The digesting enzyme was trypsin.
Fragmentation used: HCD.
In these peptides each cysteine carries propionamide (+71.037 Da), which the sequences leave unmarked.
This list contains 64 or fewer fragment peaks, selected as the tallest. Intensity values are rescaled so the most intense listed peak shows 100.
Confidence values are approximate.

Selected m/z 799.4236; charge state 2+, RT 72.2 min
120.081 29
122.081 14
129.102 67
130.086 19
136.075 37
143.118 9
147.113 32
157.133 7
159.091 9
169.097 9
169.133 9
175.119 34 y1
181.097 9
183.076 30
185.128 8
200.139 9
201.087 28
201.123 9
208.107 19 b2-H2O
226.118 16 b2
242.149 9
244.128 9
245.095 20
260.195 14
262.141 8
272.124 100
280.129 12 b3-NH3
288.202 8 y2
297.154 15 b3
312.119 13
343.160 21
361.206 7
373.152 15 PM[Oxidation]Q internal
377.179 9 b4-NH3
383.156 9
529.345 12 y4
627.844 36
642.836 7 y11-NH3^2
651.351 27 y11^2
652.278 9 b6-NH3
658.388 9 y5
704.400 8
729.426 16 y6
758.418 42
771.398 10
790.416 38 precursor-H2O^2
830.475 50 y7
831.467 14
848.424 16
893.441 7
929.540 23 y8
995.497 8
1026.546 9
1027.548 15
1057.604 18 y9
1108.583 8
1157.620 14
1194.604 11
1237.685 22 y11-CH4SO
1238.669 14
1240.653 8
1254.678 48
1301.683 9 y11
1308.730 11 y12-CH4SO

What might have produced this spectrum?
- QPAPM[Oxidation]QVTAEQILR	firm